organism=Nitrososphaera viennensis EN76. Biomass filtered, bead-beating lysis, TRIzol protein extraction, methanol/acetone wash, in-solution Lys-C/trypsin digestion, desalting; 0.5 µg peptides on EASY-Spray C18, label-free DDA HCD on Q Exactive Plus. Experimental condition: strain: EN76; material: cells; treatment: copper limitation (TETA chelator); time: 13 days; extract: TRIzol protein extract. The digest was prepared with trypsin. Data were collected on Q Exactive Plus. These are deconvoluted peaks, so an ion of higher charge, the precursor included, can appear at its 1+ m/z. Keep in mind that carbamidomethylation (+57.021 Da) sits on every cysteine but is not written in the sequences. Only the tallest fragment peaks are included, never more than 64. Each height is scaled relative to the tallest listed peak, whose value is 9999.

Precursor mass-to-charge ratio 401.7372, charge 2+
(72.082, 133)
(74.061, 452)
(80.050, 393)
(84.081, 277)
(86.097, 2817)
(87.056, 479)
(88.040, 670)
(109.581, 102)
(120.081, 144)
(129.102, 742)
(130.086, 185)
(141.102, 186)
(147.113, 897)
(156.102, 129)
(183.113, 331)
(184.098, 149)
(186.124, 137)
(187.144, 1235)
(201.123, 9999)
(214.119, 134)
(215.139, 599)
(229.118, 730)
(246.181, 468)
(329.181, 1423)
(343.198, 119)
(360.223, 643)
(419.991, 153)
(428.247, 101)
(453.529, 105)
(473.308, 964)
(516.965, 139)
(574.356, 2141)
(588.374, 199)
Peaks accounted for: {"y1": 147.113, "y2": 246.181, "y3": 360.223, "y4": 473.308, "y5": 574.356, "b2": 229.118, "y1-H2O": 129.102, "y1-NH3": 130.086, "y3-NH3": 343.198, "a1": 88.040, "a2": 201.123, "int(NV-CO)": 186.124, "int(LT-CO)": 187.144, "int(NV)": 214.119, "int(LT)": 215.139, "int(TLN)": 329.181, "int(TLNV)": 428.247, "imm(V)": 72.082, "imm(T)": 74.061, "imm(K-NH3)": 84.081, "imm(L/I)": 86.097, "imm(N)": 87.056}
Suggested sequence: DLTLNVK (confidence 98%)
Formula: C35H63N9O12
Calculated mass: 801.4596 Da
Taxon: Nitrososphaera viennensis
Order not fixed by the main ion series: D1-L2